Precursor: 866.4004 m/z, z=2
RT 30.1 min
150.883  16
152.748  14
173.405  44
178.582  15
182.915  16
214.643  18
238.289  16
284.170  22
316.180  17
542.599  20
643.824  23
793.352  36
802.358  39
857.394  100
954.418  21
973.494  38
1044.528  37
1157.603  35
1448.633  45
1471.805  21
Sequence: GSADDELAAFDRAEHK (90%)
Modified residues: none
Molecular formula: C72H110N22O28
Precursor error: +0.1 ppm
Matched intensity: 57%
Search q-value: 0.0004
Source protein: Ribosome hibernation promoting factor (hpf, A0A0D8FUW9)
Residues: 70-85
Taxon: Ferrimicrobium acidiphilum
Order not shown by the fragments: G1-D5, A9-E14
Identified fragments:
parent-H2O²⁺	857.394
b14	1448.633
y8	973.494
y9	1044.528
b15²⁺	793.352
y10	1157.603
y11²⁺	643.824
y2	284.170

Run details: Source species: Ferrimicrobium acidiphilum DSM 19497. Digestion was done with trypsin. Spectra were recorded on Orbitrap Fusion using HCD fragmentation.